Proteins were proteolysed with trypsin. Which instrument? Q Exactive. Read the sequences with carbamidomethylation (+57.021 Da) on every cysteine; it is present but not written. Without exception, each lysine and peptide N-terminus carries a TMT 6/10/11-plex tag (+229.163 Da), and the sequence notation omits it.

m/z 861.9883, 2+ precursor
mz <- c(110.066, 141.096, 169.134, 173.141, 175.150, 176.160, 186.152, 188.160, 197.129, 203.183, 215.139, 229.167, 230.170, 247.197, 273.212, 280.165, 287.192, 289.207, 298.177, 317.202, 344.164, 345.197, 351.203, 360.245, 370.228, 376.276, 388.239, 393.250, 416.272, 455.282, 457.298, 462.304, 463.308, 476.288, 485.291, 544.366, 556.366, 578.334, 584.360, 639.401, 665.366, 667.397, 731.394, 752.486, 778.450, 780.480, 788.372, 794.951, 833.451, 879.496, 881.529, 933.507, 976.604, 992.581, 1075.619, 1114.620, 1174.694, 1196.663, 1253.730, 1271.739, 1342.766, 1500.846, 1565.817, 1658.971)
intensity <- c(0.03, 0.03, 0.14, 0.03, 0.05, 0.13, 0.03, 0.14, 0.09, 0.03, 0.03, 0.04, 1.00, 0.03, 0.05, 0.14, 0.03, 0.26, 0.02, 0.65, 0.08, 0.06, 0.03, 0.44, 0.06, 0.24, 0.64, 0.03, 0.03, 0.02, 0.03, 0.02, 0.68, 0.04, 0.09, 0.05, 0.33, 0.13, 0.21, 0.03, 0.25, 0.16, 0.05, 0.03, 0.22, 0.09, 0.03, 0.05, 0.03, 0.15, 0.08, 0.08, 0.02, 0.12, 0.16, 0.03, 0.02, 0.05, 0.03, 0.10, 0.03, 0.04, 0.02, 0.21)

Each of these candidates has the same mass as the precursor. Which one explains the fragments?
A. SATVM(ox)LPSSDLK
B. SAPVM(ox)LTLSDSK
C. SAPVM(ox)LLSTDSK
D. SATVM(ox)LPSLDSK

B

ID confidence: 99%
Peaks accounted for: [(376.276, "y1"), (463.308, "y2"), (578.334, "y3"), (665.366, "y4"), (778.450, "y5"), (879.496, "y6"), (992.581, "y7"), (317.202, "b1"), (388.239, "b2"), (485.291, "b3"), (584.360, "b4"), (731.394, "b5"), (1075.619, "y8-CH4SO"), (1174.694, "y9-CH4SO"), (1271.739, "y10-CH4SO"), (370.228, "b2-H2O"), (667.397, "b5-CH4SO"), (780.480, "b6-CH4SO"), (881.529, "b7-CH4SO"), (1196.663, "b10-CH4SO"), (289.207, "a1"), (360.245, "a2"), (457.298, "a3"), (556.366, "a4"), (169.134, "internal PV-CO"), (197.129, "internal PV"), (215.139, "internal LT"), (344.164, "internal PVM(ox)"), (230.170, "intact tag")]